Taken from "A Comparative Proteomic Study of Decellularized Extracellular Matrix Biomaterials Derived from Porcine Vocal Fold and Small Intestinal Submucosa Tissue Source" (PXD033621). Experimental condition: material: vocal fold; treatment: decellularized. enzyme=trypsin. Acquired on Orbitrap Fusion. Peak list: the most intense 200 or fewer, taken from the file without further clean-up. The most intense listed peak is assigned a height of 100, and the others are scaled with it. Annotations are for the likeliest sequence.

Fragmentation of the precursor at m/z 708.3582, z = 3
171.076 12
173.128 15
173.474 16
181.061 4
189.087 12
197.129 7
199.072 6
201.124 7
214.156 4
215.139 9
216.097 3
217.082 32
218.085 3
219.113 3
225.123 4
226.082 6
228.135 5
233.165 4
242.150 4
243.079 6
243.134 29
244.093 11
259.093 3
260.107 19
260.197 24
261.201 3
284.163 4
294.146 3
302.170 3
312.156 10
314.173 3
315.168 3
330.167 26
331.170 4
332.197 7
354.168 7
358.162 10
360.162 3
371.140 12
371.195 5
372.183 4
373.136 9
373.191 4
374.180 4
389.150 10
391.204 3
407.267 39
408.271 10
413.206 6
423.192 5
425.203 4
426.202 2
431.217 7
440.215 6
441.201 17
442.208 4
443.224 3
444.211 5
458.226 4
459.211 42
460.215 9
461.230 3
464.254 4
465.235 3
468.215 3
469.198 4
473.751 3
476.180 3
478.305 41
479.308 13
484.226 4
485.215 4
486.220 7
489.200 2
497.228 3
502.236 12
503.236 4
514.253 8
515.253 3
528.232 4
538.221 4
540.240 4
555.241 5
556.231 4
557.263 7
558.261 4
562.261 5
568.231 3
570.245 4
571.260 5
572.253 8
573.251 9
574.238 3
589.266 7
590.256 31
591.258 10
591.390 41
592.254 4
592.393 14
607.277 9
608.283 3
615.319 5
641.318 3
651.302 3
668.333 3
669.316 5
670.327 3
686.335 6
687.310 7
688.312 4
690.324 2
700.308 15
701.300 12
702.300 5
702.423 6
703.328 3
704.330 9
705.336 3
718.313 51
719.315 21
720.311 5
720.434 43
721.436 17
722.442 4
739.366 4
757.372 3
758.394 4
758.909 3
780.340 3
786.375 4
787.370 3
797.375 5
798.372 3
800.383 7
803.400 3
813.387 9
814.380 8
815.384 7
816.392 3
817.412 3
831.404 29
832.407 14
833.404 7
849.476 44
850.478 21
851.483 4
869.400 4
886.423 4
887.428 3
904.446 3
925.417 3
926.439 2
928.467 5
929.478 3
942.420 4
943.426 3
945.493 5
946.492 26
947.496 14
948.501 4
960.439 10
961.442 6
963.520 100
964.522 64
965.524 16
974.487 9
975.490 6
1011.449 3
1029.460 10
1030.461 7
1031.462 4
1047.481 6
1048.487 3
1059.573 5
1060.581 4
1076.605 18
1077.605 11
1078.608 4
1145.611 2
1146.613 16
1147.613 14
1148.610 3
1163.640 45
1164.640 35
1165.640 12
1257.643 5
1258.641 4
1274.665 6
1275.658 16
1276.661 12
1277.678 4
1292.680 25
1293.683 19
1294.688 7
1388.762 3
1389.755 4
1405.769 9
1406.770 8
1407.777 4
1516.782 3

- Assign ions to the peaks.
  260.20,y2
407.27,y3
478.31,y4
591.39,y5
720.43,y6
849.48,y7
963.52,y8
1076.61,y9
1163.64,y10
1292.68,y11
1405.77,y12
217.08,b2
330.17,b3
459.21,b4
590.26,b5
718.31,b6
831.40,b7
960.44,b8
1047.48,b9
702.42,y6-H2O
946.49,y8-NH3
473.75,y8-NH3++
1059.57,y9-NH3
1146.61,y10-NH3
1274.67,y11-H2O
1275.66,y11-NH3
758.91,y13-NH3++
199.07,b2-H2O
312.16,b3-H2O
441.20,b4-H2O
700.31,b6-H2O
813.39,b7-H2O
1029.46,b9-H2O
189.09,a2
302.17,a3
431.22,a4
562.26,a5
803.40,a7
173.13,internal SL-CO
201.12,internal SL
214.16,internal QI-CO
215.14,internal LE-CO
216.10,internal NE-CO
219.11,internal AF
225.12,internal LE-H2O
226.08,internal NE-H2O
228.14,internal LN
242.15,internal QI
243.13,internal LE
244.09,internal NE
259.09,internal EE
260.11,internal MQ
314.17,internal ELA
315.17,internal SLN
332.20,internal LAF
358.16,internal DLE
371.14,internal EMQ-H2O
371.20,internal QIE
373.14,internal NEE
373.19,internal MQI
374.18,internal LEM
389.15,internal EMQ
444.21,internal ESLN
458.23,internal QIES
486.22,internal LNEE
489.20,internal DLEM
502.24,internal LEMQ
218.09,b2 13C
261.20,y2 13C
331.17,b3 13C
408.27,y3 13C
442.21,b4-H2O 13C
460.22,b4 13C
479.31,y4 13C
503.24,internal LEMQ 13C
591.26,b5 13C
592.39,y5 13C
719.32,b6 13C
721.44,y6 13C
722.44,y6 13C2
832.41,b7 13C
833.40,b7 13C2
850.48,y7 13C
851.48,y7 13C2
947.50,y8-NH3 13C
948.50,y8-NH3 13C2
961.44,b8 13C
964.52,y8 13C
965.52,y8 13C2
1030.46,b9-H2O 13C
1031.46,b9-H2O 13C2
1048.49,b9 13C
1060.58,y9-NH3 13C
1077.61,y9 13C
1078.61,y9 13C2
1147.61,y10-NH3 13C
1148.61,y10-NH3 13C2
1164.64,y10 13C
1165.64,y10 13C2
1276.66,y11-NH3 13C
1293.68,y11 13C
1294.69,y11 13C2
1406.77,y12 13C
1407.78,y12 13C2

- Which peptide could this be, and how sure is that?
    TDLEMQIESLNEELAFLK, probability 99%

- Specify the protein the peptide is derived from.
  Keratin 15 (LOC100515166, A0A5G2QXD3), residues 221 to 238 (not unique: other genes encoding it, 3).